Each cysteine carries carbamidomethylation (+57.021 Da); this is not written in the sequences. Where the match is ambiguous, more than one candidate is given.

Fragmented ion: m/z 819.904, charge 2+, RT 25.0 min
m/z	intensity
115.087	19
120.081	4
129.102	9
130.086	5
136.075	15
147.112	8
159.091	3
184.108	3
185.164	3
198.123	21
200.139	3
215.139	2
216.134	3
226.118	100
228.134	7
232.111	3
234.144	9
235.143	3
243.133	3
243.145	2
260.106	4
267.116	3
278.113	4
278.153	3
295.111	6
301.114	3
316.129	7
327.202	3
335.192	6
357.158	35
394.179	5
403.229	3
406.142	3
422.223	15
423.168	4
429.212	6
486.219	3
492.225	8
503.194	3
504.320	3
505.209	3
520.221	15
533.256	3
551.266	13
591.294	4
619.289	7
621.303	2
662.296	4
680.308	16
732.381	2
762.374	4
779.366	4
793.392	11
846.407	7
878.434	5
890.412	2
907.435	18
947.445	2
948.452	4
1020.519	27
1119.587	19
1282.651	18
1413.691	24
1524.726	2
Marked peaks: 129.10 y1-H2O | 130.09 y1-NH3 | 136.08 immonium Y | 147.11 y1 | 198.12 a2 | 200.14 int LN-CO | 215.14 int IE-CO | 216.13 y2-H2O | 226.12 b2 | 228.13 int LN | 232.11 int QM-CO | 234.14 y2 | 243.13 int IE | 260.11 int QM | 267.12 int MY-CO | 295.11 int MY | 327.20 int VLN | 335.19 y3 | 357.16 b3 | 394.18 int MYV | 422.22 y4 | 423.17 int QMY | 486.22 int NIEE | 492.23 a4 | 503.19 b4-NH3 | 520.22 b4 | 533.26 y5-H2O | 551.27 y5 | 591.29 a5 | 619.29 b5 | 662.30 y6-H2O | 680.31 y6 | 762.37 y13-H2O++ | 793.39 y7 | 890.41 y8-NH3 | 907.44 y8 | 1020.52 y9 | 1119.59 y10 | 1282.65 y11 | 1413.69 y12 | 1524.73 y13-NH3
Candidate sequences:
  PQMYVLNIEESTSK - very strong
Chemical formula: C71H115N17O25S | Theoretical neutral mass: 1637.7971 Da | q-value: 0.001 | Source protein: GTP-dependent nucleic acid-binding protein EngD (COPRO5265_1291, B5Y9Z6) | Protein positions: 184-197 | Protein's organism: Coprothermobacter proteolyticus | Observed mass: 1637.793 Da | Stretches of unproven order: P1-Q2

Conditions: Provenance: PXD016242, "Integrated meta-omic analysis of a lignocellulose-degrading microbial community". Conditions of this sample: organism: SEM1b microbial consortium (Ruminiclostridium thermocellum, Coprothermobacter proteolyticus, Methanothermobacter thermautotrophicus and others); material: cells from culture; medium: spruce cellulose medium; time: 18 h. Digest: trypsin. Mass spectrometer Q Exactive, fragmentation HCD.